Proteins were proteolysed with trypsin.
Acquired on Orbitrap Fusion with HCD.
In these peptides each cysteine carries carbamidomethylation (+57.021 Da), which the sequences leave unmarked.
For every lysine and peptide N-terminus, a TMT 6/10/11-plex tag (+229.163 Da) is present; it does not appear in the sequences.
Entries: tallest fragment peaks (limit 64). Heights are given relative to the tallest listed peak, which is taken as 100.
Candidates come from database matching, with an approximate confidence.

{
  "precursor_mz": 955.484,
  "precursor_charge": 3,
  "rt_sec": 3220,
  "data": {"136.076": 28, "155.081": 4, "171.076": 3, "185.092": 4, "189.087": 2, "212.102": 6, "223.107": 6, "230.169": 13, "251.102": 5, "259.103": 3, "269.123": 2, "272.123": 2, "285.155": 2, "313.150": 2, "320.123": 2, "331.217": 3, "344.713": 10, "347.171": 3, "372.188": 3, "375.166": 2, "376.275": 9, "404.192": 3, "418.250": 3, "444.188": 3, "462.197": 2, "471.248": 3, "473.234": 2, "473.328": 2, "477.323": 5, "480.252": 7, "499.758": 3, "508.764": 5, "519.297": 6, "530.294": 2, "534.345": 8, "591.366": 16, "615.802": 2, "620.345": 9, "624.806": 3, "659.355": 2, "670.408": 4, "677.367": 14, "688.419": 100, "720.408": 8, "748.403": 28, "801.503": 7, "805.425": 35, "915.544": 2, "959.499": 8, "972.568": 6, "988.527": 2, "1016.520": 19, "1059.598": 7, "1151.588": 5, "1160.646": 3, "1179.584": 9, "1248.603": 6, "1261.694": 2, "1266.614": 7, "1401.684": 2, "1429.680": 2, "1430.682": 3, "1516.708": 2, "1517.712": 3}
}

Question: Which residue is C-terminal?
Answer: Residue: lysine (K).

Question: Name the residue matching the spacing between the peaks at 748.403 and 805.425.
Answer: A gap of 57.022 fits glycine (G), residue mass 57.021.

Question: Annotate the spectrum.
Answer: 136.076 [immonium Y]; 155.081 [int GP]; 171.076 [int ST-18]; 189.087 [int ST]; 212.102 [int GPG]; 223.107 [int YS-28]; 230.169 [whole tag]; 251.102 [int YS]; 259.103 [int SGN]; 269.123 [int GPGG]; 285.155 [int GNL]; 313.150 [int PGGT]; 331.217 [b1]; 344.713 [y5(2+)]; 372.188 [int SGNL]; 375.166 [int PGGY]; 376.275 [y1]; 418.250 [b2]; 462.197 [int PGGYS]; 477.323 [y2]; 519.297 [b3]; 534.345 [y3]; 591.366 [y4]; 620.345 [b4]; 659.355 [b5-18]; 670.408 [y5-18]; 677.367 [b5]; 688.419 [y5]; 720.408 [a6]; 748.403 [b6]; 801.503 [y6]; 805.425 [b7]; 915.544 [y7]; 959.499 [b9]; 972.568 [y8]; 988.527 [a10]; 1016.520 [b10]; 1059.598 [y9]; 1151.588 [a11]; 1160.646 [y10]; 1179.584 [b11]; 1248.603 [b12-18]; 1261.694 [y11]; 1266.614 [b12]; 1401.684 [a13]; 1429.680 [b13]; 1430.682 [b13 isotope]; 1516.708 [b14]; 1517.712 [b14 isotope]

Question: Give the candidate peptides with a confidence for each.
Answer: TSTTGAGPGGYSYSSTTSGNLPGGTK (0.99)

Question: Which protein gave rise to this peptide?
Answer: Protein anoxia up-regulated (fau, C0HK95), residues 98 to 123.

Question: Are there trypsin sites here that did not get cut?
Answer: None present.